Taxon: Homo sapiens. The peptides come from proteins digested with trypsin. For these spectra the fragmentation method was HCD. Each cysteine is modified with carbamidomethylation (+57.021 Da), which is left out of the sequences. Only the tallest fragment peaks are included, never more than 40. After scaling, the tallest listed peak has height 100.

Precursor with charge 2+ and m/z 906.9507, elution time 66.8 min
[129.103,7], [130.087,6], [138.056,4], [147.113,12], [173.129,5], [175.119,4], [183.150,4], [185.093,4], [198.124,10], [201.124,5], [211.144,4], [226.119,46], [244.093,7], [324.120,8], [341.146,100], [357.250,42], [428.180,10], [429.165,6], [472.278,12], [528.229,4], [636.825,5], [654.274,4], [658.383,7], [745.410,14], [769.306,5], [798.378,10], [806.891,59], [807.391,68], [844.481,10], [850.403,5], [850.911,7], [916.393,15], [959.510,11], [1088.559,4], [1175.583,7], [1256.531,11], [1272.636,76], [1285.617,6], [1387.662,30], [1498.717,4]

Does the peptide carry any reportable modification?
None.

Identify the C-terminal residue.
Lysine (K)

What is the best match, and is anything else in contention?
LSPQDPSEDVSSVDPLK
Posterior probability: 99%

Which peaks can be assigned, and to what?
{"129.103": "y_1-H2O", "130.087": "y_1-NH3", "147.113": "y_1", "173.129": "a_2", "183.150": "int PL-CO", "185.093": "int SP", "198.124": "int PQ-CO", "201.124": "b_2", "211.144": "int PL", "226.119": "int PQ", "244.093": "int QD", "341.146": "int PQD", "357.250": "y_3", "428.180": "int SPQD", "429.165": "int DPSE", "472.278": "y_4", "528.229": "int PSEDV", "636.825": "y_12++", "654.274": "int PQDPSE", "658.383": "y_6", "745.410": "y_7", "798.378": "y_15-NH3++", "806.891": "y_15++", "807.391": "y_15++ 13C", "844.481": "y_8", "850.403": "y_16++", "850.911": "y_16++ 13C", "959.510": "y_9", "1088.559": "y_10", "1175.583": "y_11", "1272.636": "y_12", "1387.662": "y_13"}